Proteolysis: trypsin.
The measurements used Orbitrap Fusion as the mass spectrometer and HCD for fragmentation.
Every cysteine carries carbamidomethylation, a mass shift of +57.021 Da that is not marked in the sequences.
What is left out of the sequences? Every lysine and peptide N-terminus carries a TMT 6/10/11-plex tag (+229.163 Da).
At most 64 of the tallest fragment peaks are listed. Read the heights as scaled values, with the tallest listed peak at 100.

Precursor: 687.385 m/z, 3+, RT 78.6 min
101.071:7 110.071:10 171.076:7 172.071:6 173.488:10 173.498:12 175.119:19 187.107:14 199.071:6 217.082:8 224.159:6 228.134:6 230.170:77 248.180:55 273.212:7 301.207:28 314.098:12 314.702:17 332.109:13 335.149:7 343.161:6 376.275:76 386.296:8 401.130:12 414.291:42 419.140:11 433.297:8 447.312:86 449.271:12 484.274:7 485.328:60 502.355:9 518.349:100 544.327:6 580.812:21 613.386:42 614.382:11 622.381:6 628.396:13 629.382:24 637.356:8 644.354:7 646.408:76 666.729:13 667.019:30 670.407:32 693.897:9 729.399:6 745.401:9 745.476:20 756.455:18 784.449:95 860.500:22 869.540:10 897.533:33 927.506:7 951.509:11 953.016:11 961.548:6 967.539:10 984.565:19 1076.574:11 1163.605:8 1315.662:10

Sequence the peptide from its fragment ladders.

Neutral mass 2059.133 Da (precursor m/z 687.385, 3+).

y ladder (C-terminus first), start = water + proton (19.018):
y1 376.275: +357.257 = K(+229.16)
y2 447.312: +71.037 = A
y3 518.349: +71.037 = A
y4 646.408: +128.059 = Q
y5 745.476: +99.068 = V
y6 860.500: +115.024 = D
y7 961.548: +101.048 = T
y8 1076.574: +115.026 = a gap consistent with D
y9 1163.605: +87.031 = S
Subtract the last y ion from the whole peptide (MH+): 896.54 = residues not identified by this step

Here is the b series, read from the N-terminus and starting from a proton (1.007):
b1 301.207: +300.200 = A with the terminal +229.16
b2 414.291: +113.084 = L/I
b3 485.328: +71.037 = A
b4 613.386: +128.058 = Q
b5 670.407: +57.021 = G
b6 784.449: +114.042 = N
b7 897.533: +113.084 = L/I
b8 984.565: +87.032 = S
b 1315.662: +331.097 = residues not identified by this step

What the steps support is ALAQGNLS[115.026]TDVQAAK; they leave the rest open. Each L may be isoleucine.

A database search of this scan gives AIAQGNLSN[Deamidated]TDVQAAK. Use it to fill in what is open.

115.026: N[Deamidated], 115.027 by calculation
Calculated mass 2059.132 Da; observed 2059.133 Da.

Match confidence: 99%
Fragment annotation: y1+ +K = 376.275 | y2+ +A = 447.312 | y2++ = 224.159 | y3+ +A = 518.349 | y4+ +Q = 646.408 | y5+ +V = 745.476 | y6+ +D = 860.500 | y7+ +T = 961.548 | y8+ +N[Deamidated] = 1076.574 | y9+ +S = 1163.605 | b1+ +A = 301.207 | b2+ +I = 414.291 | b3+ +A = 485.328 | b4+ +Q = 613.386 | b5+ +G = 670.407 | b6+ +N = 784.449 | b7+ +L = 897.533 | b8+ +S = 984.565 | b11+ +N[Deamidated]TD = 1315.662 | y4-H2O+ = 628.396 | y4-NH3+ = 629.382 | b8-NH3+ = 967.539 | a1+ = 273.212 | a2+ = 386.296 | a6+ = 756.455 | a7+ = 869.540 | internal GN = 172.071 | internal N[Deamidated]T-H2O = 199.071 | internal N[Deamidated]T = 217.082 | internal NL = 228.134 | internal N[Deamidated]TD-H2O = 314.098 | internal N[Deamidated]TD = 332.109 | internal DVQ = 343.161 | internal SN[Deamidated]TD = 419.140 | imm. Q = 101.071 | cleaved tag = 230.170